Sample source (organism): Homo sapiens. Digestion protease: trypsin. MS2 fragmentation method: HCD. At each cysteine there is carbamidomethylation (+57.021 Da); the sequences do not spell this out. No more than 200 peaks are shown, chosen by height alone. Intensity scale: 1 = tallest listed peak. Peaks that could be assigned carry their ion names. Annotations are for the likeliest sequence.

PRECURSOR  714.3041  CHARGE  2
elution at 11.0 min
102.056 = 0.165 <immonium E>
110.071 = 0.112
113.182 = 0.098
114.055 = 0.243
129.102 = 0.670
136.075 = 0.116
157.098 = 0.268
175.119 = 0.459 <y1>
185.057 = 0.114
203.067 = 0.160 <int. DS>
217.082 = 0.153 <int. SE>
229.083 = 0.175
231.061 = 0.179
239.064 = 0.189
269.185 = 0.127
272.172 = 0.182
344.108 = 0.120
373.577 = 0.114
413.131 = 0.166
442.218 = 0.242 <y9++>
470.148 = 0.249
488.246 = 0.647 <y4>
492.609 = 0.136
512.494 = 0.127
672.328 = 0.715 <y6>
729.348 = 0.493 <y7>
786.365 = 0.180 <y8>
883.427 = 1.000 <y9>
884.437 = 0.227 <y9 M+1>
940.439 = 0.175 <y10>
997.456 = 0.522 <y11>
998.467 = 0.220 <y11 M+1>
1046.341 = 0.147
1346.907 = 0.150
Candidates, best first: {"(carb)-ANDSGGPGGPSPSER": "good"}
Mods: carbamylation on the N-terminus | Monoisotopic mass: 1426.6073 Da | Mass error: -9.6 ppm | Bonds covered: 8 of 14 | Source protein: Egl nine homolog 1 (EGLN1, Q9GZT9)